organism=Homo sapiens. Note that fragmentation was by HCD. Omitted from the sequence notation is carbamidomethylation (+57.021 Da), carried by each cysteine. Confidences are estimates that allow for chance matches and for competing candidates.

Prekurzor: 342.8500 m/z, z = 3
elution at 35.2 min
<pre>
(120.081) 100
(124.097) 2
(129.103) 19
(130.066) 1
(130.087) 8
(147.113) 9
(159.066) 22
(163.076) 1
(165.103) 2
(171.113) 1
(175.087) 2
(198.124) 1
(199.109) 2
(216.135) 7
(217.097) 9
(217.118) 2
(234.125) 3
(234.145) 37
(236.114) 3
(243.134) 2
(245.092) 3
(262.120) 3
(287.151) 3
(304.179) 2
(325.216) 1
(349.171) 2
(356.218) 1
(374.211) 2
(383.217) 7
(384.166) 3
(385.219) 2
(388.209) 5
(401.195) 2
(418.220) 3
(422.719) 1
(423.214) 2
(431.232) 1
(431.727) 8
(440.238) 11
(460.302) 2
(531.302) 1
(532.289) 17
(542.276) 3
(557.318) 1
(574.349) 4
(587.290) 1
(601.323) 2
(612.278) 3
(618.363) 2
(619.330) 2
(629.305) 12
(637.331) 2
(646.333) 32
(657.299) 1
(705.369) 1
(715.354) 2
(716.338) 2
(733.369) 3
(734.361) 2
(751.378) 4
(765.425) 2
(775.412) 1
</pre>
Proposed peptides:
1) FNFRLDSK (confidence 0.99)
PTMs: none
Calculated monoisotopic mass: 1025.5294 Da
Precursor mass error: -1.2 ppm
Share of listed intensity explained: 64%
Bonds covered: 6 of 7
Source protein: Inositol polyphosphate-5-phosphatase A (INPP5A, Q14642)
Position in protein: 233-240
Protein's organism: Homo sapiens
Precursor neutral mass: 1025.528 Da
Order taken from the database: R4-L5
Peak labels:
mz,ion
147.11,y1
234.15,y2
349.17,y3
175.09,y3 2+
618.36,y5
765.43,y6
383.22,y6 2+
440.24,y7 2+
262.12,b2
129.10,y1-H2O
130.09,y1-NH3
216.14,y2-H2O
217.12,y2-NH3
374.21,y6-H2O 2+
431.23,y7-H2O 2+
431.73,y7-NH3 2+
245.09,b2-NH3
234.13,a2
304.18,int FR
385.22,int RLD
418.22,int NFR
531.30,int NFRL
532.29,int FRLD
120.08,imm(F)